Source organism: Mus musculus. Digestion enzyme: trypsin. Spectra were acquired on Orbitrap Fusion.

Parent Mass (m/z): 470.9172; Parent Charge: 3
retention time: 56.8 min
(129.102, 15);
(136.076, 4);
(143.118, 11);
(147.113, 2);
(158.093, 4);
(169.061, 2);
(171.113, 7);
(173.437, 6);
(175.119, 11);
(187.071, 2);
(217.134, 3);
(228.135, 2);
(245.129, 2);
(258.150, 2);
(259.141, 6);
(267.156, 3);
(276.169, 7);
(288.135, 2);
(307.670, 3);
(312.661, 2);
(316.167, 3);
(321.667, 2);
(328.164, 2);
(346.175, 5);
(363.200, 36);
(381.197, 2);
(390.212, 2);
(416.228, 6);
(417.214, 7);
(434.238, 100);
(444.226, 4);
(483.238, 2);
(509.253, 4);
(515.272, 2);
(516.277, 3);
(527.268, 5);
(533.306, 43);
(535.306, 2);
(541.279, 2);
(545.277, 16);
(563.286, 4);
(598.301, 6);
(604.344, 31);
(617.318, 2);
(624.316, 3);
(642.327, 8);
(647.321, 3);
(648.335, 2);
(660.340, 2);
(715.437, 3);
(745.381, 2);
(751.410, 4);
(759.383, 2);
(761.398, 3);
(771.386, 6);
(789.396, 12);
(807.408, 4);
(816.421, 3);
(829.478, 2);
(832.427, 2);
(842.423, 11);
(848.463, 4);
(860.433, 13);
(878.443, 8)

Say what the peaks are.
  143.118 internal-AV-CO
  158.093 y1-NH3
  169.061 b2-H2O
  171.113 internal-AV
  175.119 y1
  187.071 b2
  217.134 internal-PF-CO
  245.129 internal-PF
  258.150 internal-VAS
  259.141 y2-NH3
  267.156 y5++
  276.169 y2
  316.167 internal-PFA
  321.667 b6-H2O++
  346.175 y3-NH3
  363.200 y3
  416.228 y4-H2O
  417.214 y4-NH3
  434.238 y4
  444.226 b4-H2O
  516.277 y5-NH3
  533.306 y5
  545.277 b5-H2O
  563.286 b5
  604.344 y6
  642.327 b6-H2O
  660.340 b6
  751.410 y7
  789.396 b7-H2O
  807.408 b7
  848.463 y8
  860.433 b8-H2O
  878.443 b8

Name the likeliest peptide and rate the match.
EGFKTPFAVASTR [very strong, 99%]

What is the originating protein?
Alpha-1B-glycoprotein (A1bg, Q19LI2), residues 455 to 467.

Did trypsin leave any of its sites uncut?
The enzyme failed to cut after K4, giving a count of 1.

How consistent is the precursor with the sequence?
Compared with the calculated m/z (470.9174), the error amounts to -0.4 ppm.